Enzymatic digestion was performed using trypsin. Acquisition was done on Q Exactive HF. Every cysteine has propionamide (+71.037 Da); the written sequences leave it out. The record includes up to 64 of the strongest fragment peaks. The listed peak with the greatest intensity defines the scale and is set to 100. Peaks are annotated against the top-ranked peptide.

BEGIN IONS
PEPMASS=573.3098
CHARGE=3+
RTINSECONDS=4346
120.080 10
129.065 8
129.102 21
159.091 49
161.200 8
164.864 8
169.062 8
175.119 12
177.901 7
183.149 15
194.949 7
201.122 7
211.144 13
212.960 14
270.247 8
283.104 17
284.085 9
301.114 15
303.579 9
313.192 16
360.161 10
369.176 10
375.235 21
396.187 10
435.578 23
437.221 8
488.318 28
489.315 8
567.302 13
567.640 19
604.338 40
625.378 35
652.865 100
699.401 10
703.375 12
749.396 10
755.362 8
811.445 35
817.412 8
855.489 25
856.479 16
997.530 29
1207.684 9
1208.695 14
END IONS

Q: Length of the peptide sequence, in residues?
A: Peptide length = 14 residues.

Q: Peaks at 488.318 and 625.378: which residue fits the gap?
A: Difference 137.060, in line with histidine (H) (residue mass 137.059).

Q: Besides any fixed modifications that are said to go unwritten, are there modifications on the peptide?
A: No, none.

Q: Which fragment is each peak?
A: y1 (175.119), y3 (375.235), y4 (488.318), y5 (625.378), y5++ (313.192), y7 (997.530), y9++ (604.338), y10++ (652.865), b3 (301.114), b2-NH3 (169.062), b3-H2O (283.104), b3-NH3 (284.085), b4-H2O (396.187), b7-H2O (703.375), p-H2O+++ (567.302), LP-CO internal (183.149), VT internal (201.122), LP internal (211.144), PPLWWH internal (817.412), W immonium (159.091), p-H2O+++ 13C (567.640)

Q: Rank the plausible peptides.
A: QGDLPPLWWHIVTR - 99%

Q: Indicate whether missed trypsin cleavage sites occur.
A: None.

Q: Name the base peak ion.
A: At m/z 652.865: y10++, corresponding to the last 10 residues (PPLWWHIVTR), charge 2+.